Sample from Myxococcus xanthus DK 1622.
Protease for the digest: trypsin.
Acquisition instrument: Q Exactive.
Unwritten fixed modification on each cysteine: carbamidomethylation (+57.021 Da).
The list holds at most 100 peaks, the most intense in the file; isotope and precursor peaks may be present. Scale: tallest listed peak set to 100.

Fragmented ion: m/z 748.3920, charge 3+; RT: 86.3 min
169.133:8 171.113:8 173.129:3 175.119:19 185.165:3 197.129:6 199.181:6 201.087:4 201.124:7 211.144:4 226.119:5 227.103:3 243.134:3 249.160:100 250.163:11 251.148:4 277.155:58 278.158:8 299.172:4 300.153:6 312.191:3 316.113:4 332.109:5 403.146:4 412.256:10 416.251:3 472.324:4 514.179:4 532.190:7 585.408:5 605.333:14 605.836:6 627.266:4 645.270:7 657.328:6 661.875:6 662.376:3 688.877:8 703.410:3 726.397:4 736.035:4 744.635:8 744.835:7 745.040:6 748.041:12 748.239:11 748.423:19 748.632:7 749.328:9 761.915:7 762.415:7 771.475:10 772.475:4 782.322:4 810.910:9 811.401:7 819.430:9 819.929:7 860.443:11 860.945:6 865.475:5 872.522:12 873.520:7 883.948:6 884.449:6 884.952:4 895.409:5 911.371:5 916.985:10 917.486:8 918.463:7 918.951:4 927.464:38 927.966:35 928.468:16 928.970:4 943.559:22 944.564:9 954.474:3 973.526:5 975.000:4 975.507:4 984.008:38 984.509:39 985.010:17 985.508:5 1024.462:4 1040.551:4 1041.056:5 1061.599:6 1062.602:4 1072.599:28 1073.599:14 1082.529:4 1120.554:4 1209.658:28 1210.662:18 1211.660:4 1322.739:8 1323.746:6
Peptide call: YLISEDAELHEATGELALLR, high, 99%
Modified residues: none
Elemental formula: C99H159N25O34
Intensity explained: 72%
Bonds covered: 16 of 19
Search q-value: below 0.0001
Neutral mass: 2242.154 Da
Order not fixed by the main ion series: G14-E15, A17-L19
Annotated peaks: 249.160 = a2 | 277.155 = b2 | 984.509 = y18++ iso1 | 984.008 = y18++ | 927.464 = y17++ | 927.966 = y17++ iso1 | 1209.658 = y11 | 1072.599 = y10 | 943.559 = y9 | 175.119 = y1 | 1210.662 = y11 iso1 | 985.010 = y18++ iso2 | 928.468 = y17++ iso2 | 605.333 = y11++ | 1073.599 = y10 iso1 | 872.522 = y8 | 250.163 = a2 iso1 | 771.475 = y7 | 944.564 = y9 iso1 | 819.430 = y15++ | 810.910 = y15-NH3++ | 278.158 = b2 iso1 | 1322.739 = y12 | 819.929 = y15++ iso1 | 762.415 = y14++ iso1 | 873.520 = y8 iso1 | 761.915 = y14++ | 201.124 = int IS | 918.463 = y17-H2O++ | 661.875 = y12++ | 1323.746 = y12 iso1 | 605.836 = y11++ iso1 | 300.153 = int GEL | 883.948 = y16++ | 884.449 = y16++ iso1 | 585.408 = y5 | 985.508 = y18++ iso3 | 332.109 = int SED | 1041.056 = y19++ iso1 | 316.113 = int EDA | 1040.551 = y19++ | 884.952 = y16++ iso2 | 918.951 = y17-NH3++ | 928.970 = y17++ iso3 | 201.087 = int AE | 251.148 = int LH | 472.324 = y4 | 403.146 = int SEDA | 772.475 = y7 iso1 | 975.507 = y18-H2O++ iso1 | 1211.660 = y11 iso2 | 975.000 = y18-H2O++ | 726.397 = y13++ | 662.376 = y12++ iso1 | 173.129 = int IS-CO | 243.134 = int EL